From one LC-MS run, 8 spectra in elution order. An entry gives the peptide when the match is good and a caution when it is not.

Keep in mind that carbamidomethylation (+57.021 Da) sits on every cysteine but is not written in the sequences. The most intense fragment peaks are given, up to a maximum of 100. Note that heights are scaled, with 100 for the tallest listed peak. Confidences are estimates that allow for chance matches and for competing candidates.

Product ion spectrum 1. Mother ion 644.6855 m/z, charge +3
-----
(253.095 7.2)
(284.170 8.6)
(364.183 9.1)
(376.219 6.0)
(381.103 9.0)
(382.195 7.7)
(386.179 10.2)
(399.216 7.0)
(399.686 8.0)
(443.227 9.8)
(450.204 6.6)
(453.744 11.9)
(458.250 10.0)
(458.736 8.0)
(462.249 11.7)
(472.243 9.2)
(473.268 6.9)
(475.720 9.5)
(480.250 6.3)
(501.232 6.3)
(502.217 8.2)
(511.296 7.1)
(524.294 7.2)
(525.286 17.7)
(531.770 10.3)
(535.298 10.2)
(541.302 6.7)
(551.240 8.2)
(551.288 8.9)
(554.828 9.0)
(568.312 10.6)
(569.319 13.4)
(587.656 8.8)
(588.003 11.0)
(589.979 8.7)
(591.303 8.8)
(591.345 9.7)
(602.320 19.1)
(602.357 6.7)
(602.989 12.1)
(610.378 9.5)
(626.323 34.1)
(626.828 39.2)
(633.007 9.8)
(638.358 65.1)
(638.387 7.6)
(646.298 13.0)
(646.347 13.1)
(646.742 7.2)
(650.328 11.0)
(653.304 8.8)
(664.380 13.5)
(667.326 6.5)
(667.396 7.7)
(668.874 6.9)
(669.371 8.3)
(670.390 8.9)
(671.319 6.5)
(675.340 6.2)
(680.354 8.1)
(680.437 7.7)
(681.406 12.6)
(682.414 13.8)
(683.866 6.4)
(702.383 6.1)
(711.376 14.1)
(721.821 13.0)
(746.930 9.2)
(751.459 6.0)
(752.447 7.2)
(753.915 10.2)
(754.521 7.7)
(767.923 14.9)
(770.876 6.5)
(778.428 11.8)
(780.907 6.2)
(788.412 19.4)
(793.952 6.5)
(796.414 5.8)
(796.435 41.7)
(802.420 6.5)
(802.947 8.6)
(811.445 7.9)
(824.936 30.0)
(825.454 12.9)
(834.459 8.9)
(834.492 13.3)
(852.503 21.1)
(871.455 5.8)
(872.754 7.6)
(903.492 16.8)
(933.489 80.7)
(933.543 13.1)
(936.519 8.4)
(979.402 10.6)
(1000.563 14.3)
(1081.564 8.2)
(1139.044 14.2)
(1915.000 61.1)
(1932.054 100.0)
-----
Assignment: GDRPVILTFHDIGLNHK 0.99
Precursor mass error: -1.6 ppm; Matched intensity: 40%
Labelled peaks:
284.170  y_2
376.219  b_7++
386.179  int. TFH
458.250  y_8-H2O++
458.736  y_8-NH3++
511.296  y_4
525.286  b_5
531.770  y_9-H2O++
535.298  y_14+++
551.288  y_5-NH3
568.312  y_5
591.303  y_10++
626.323  b_11++
626.828  b_11++ M+1
638.358  b_6
664.380  y_6-NH3
681.406  y_6
702.383  b_13-H2O++
711.376  b_13++
751.459  b_7
753.915  y_13++
767.923  b_14++
778.428  y_7-H2O
793.952  y_14-NH3++
796.435  y_7
824.936  b_15++
834.492  b_8-H2O
852.503  b_8
933.489  y_8

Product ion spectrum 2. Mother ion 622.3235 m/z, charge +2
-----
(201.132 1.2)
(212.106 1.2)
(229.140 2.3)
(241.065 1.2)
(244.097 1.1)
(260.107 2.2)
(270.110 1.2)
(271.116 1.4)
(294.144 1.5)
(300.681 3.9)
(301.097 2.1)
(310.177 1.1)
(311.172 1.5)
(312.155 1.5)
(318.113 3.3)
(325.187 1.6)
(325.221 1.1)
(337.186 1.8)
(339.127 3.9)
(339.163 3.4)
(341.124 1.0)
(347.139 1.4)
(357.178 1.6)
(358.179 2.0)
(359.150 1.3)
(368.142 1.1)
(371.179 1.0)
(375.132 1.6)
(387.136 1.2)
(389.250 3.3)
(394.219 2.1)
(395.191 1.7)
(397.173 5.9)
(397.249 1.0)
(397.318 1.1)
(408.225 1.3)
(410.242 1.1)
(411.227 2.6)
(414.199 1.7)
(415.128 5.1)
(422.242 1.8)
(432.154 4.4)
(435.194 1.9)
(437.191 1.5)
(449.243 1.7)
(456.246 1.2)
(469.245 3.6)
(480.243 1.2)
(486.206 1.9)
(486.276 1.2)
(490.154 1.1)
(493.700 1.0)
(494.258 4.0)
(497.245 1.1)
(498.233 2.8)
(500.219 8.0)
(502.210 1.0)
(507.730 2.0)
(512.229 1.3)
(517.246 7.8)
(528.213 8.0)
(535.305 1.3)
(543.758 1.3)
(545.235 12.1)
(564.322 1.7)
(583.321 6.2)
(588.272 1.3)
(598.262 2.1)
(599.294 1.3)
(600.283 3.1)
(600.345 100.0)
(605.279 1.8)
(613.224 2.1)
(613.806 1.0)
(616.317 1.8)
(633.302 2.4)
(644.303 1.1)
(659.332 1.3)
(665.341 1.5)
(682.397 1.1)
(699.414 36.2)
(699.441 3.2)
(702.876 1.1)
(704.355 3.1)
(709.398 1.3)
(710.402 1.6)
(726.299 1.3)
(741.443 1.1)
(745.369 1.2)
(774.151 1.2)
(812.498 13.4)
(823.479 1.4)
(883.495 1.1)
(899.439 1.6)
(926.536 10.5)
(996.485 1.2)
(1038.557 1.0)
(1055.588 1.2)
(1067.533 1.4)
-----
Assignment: unassigned

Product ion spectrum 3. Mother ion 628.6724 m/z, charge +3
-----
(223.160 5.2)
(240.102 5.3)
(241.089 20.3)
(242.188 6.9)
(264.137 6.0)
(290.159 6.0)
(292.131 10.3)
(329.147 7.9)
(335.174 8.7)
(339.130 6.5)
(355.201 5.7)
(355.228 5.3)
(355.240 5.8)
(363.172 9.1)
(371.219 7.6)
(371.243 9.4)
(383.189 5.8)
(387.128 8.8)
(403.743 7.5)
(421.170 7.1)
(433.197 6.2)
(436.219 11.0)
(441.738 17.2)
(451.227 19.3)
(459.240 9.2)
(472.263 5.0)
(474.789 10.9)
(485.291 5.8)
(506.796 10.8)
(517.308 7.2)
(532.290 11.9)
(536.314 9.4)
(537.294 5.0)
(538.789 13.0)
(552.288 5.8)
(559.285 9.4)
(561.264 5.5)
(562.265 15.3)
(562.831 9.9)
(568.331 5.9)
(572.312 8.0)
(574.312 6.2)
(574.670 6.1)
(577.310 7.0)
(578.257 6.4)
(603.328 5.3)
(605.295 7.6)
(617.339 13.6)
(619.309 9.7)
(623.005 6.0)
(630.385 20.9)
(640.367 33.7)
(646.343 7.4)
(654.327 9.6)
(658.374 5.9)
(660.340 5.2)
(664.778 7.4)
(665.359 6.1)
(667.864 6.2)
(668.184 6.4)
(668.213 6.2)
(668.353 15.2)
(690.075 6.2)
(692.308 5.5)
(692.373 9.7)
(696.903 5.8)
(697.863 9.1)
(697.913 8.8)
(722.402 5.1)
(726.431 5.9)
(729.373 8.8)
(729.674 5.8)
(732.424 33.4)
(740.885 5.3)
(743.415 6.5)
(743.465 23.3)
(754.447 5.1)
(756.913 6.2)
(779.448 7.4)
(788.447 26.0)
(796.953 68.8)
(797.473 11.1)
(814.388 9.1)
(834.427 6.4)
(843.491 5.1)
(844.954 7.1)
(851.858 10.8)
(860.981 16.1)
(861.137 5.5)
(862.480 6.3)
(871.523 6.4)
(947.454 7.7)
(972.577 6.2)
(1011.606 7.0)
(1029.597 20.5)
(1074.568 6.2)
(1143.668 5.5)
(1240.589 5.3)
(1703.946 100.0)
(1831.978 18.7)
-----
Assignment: YQEALHLGTQLLQELK 0.99
Precursor mass error: -10.5 ppm; Matched intensity: 45%
Labelled peaks:
242.188  y_2-H2O
264.137  a_2
292.131  b_2
329.147  int. QEA
363.172  b_6-NH3++
421.170  b_3
451.227  int. EALH
506.796  y_9-NH3++
517.308  y_4
562.831  y_10-H2O++
605.295  b_5
619.309  b_11-NH3++
623.005  precursor-NH3+++
630.385  y_5
640.367  y_11++
696.903  y_12++
726.431  y_6-NH3
732.424  y_13++
743.465  y_6
788.447  y_14-NH3++
796.953  y_14++
860.981  y_15++
871.523  y_7
972.577  y_8
1029.597  y_9
1703.946  y_15-NH3

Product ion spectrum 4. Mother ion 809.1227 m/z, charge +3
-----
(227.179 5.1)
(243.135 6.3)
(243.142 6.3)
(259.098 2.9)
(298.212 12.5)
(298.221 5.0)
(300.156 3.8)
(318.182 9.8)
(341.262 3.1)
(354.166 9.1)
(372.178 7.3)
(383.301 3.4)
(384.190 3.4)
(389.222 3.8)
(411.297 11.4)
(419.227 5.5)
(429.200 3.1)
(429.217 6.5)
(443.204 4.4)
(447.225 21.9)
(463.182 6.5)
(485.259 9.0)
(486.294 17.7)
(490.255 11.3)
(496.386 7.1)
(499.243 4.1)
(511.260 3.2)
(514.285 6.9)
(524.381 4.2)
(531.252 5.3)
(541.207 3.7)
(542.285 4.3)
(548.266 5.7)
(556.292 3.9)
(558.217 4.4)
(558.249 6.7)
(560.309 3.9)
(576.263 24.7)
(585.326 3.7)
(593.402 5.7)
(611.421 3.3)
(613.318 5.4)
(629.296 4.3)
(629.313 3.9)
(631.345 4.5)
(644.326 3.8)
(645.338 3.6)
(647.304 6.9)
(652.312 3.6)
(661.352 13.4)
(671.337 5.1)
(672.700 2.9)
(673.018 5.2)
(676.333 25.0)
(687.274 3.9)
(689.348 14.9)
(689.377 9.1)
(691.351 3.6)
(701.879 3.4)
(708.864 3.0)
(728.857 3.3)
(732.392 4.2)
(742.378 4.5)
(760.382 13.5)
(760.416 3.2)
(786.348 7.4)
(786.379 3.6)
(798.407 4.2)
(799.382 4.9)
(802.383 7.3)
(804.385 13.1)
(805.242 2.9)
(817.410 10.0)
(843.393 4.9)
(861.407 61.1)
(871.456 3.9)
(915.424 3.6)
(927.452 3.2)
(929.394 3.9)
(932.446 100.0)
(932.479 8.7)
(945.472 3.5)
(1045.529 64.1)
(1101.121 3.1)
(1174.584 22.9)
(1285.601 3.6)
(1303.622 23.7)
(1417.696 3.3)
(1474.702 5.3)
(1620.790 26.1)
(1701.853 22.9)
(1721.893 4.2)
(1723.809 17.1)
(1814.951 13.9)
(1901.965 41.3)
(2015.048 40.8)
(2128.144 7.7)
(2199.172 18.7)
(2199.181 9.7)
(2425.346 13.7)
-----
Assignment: LLALLSLGEVGHHVDLSGQPELK 0.90
Precursor mass error: +3.5 ppm; Matched intensity: 22%
Labelled peaks:
227.179  b_2
298.212  b_3
383.301  a_4
411.297  b_4
486.294  y_4
496.386  a_5
524.381  b_5
593.402  b_6-H2O
611.421  b_6
671.337  y_12-H2O++
708.864  y_13++
1701.853  y_16
1814.951  y_17
1901.965  y_18
2015.048  y_19
2128.144  y_20
2199.181  y_21
2425.346  precursor

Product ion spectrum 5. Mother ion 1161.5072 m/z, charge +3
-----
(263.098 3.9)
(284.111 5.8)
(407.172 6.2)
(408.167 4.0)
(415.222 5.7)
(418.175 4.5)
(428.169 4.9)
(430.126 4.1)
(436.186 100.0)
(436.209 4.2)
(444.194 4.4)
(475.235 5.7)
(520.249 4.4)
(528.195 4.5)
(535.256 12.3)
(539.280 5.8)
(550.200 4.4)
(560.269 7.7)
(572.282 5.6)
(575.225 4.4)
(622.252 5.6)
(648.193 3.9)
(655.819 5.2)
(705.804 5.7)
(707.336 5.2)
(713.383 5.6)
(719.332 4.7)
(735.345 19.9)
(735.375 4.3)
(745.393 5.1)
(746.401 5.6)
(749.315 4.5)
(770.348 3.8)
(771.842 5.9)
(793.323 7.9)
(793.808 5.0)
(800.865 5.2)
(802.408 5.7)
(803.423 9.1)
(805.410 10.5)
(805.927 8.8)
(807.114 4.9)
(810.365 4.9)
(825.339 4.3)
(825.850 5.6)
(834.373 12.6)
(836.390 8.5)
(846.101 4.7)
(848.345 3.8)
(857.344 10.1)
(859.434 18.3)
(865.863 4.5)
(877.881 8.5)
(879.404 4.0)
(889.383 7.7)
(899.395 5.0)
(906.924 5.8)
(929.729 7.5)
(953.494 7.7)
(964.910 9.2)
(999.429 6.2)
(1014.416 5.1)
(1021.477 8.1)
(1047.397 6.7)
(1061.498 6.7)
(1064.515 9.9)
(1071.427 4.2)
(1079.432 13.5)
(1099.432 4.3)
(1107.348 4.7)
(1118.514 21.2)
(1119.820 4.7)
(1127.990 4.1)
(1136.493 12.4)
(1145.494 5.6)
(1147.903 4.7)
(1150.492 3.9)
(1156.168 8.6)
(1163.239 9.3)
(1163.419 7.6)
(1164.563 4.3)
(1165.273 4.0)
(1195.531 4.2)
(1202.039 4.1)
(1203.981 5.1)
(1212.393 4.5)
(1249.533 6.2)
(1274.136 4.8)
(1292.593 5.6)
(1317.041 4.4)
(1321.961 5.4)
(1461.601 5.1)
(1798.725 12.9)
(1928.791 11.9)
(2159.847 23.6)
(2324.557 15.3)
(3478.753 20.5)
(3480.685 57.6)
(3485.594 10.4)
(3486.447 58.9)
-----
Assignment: QHWGSSISDVMICAGGAGATSCMGDSGGPLVCEK 0.90
Precursor mass error: +4.8 ppm; Matched intensity: 23%
Labelled peaks:
415.222  int. ISDV
418.175  y_3-H2O
436.186  y_3
535.256  y_4
745.393  y_6
802.408  y_7
825.850  y_16-H2O++
859.434  y_8
879.404  b_17++
899.395  b_18-NH3++
1061.498  y_10
1071.427  y_22++
1118.514  y_11
1127.990  y_23++
1249.533  y_12

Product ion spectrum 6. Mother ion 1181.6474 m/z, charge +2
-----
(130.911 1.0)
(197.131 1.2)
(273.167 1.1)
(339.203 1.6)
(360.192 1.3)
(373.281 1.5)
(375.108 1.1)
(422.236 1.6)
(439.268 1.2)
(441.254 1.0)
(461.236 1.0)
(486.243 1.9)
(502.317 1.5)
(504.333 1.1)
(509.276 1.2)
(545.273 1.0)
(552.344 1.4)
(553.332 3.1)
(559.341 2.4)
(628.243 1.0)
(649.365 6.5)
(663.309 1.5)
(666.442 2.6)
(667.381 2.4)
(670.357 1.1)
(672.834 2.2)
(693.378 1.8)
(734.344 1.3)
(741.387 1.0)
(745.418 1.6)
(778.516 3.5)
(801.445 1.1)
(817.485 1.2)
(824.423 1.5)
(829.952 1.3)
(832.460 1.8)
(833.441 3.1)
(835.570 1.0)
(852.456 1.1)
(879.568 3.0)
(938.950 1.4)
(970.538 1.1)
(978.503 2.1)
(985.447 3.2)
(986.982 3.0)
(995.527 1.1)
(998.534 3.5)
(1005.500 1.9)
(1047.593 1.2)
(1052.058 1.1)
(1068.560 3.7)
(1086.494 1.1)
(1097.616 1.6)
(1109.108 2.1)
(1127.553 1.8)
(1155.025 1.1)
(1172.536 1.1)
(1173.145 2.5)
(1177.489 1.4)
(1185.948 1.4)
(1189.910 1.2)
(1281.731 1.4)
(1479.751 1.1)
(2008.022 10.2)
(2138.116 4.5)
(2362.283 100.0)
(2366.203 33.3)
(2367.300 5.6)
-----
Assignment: LLKPGGVLTYCNLTSWGELLK 0.90
Precursor mass error: +1.5 ppm; Matched intensity: 52%
Labelled peaks:
373.281  y_3
502.317  y_4
559.341  y_5
745.418  y_6
778.516  b_8
832.460  y_7
879.568  b_9
986.982  b_18-NH3++
995.527  b_18++
1052.058  b_19++
1068.560  y_19++
1173.145  precursor-NH3++
2008.022  y_18
2362.283  precursor

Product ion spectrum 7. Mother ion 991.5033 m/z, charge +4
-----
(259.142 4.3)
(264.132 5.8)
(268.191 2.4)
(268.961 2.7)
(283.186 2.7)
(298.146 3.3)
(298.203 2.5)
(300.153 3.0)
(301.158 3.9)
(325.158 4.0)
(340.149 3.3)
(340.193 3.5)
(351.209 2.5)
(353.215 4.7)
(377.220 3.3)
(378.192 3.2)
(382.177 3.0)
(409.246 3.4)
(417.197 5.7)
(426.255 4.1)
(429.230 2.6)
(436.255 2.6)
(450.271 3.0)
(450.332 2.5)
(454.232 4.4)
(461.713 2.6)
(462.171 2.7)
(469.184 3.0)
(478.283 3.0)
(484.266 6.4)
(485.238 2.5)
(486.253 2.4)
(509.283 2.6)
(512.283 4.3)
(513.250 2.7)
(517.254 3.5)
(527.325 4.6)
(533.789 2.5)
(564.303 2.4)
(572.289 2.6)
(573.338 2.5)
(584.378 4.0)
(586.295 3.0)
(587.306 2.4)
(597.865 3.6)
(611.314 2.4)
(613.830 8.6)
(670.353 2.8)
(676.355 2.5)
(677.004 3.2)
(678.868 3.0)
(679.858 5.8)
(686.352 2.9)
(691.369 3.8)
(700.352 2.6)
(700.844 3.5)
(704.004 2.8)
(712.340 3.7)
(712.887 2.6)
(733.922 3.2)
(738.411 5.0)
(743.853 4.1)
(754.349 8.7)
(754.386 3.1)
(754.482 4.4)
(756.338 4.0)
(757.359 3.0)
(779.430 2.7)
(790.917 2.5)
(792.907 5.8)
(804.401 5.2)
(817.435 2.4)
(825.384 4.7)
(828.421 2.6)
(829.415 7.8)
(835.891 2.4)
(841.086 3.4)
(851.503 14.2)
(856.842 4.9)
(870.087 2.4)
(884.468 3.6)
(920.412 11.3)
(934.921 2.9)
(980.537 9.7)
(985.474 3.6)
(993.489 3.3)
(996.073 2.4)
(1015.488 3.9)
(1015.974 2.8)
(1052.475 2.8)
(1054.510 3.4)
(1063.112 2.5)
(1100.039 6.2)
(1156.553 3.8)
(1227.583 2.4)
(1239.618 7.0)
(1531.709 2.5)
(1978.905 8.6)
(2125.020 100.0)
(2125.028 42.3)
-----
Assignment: KLIGDPNLEFVAMPALAPPEILM(ox)DPSLAAQYEHDLK 0.55 / KLIGDPNLEFVAM(ox)PALAPPEILMDPSLAAQYEHDLK 0.35
The fragments leave the site open.
Labelled peaks under the best match:
426.255  b_8++
512.283  y_4
527.325  b_5
564.303  b_10++
686.352  y_12++
738.411  b_7
743.853  y_13++
804.401  y_6
851.503  b_8
980.537  b_9
985.474  y_8-H2O

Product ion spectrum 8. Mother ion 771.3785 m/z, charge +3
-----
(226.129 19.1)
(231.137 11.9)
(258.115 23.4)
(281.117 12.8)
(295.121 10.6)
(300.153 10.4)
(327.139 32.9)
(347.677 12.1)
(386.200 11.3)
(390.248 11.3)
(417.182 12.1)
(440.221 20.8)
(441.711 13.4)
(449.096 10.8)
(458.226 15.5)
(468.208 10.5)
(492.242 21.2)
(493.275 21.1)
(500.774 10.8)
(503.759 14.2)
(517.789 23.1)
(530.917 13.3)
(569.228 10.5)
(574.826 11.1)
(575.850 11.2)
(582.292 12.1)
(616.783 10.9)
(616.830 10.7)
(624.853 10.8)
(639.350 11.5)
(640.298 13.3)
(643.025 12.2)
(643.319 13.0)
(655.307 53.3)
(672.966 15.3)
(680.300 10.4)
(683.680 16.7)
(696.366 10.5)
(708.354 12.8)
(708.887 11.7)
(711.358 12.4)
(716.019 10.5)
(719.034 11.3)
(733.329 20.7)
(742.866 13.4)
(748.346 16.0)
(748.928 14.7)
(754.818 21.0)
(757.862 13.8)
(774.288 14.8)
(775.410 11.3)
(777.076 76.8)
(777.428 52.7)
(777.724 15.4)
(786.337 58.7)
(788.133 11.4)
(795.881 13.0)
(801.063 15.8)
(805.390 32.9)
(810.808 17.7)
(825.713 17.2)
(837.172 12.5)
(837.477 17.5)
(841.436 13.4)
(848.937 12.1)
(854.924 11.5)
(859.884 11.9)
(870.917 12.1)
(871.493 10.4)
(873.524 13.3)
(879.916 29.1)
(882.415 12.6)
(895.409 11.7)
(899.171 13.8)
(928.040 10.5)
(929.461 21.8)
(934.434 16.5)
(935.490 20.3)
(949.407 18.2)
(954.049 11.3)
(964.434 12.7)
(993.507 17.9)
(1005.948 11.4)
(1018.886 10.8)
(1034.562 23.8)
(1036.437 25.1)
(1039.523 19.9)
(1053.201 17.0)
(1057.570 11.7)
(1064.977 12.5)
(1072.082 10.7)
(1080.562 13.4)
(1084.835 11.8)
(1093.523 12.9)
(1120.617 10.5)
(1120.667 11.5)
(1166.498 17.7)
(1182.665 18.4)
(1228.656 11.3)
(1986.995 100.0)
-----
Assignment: YYILRPEVIESYMYMWR 0.99
Precursor mass error: -1.4 ppm; Matched intensity: 18%
Labelled peaks:
327.139  b_2
440.221  b_3
492.242  y_3
517.789  b_8++
655.307  y_4
786.337  y_5
935.490  b_7
949.407  y_6
993.507  y_15++
1034.562  b_8
1036.437  y_7

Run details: The protease used was trypsin. Tandem mass spectra were obtained on timsTOF Pro.